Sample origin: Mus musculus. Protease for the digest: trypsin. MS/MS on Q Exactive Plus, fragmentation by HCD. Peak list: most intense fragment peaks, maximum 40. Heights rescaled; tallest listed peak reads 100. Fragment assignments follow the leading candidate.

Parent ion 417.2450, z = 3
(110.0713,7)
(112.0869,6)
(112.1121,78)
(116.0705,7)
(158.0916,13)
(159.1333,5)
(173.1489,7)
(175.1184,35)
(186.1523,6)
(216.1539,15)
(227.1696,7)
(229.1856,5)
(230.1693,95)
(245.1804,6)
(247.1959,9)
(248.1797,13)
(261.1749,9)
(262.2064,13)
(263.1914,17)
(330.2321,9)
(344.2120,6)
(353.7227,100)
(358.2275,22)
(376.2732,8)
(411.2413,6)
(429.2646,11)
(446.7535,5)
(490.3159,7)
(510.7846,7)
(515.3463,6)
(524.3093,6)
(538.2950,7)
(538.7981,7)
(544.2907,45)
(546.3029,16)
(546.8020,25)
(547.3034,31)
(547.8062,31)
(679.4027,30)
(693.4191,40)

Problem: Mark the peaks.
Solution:
m/z 353.7227: y4++
m/z 230.1693: whole tag
m/z 544.2907: b3+
m/z 175.1184: y1+
m/z 358.2275: b1+
m/z 158.0916: y1-NH3+
m/z 429.2646: b2+
m/z 330.2321: a1+
m/z 515.3463: y2-NH3+
m/z 112.0869: immonium R-NH3
m/z 446.7535: y6++

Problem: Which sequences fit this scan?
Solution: (+229.16)-QADSSK(+229.16)R
Posterior probability: 85%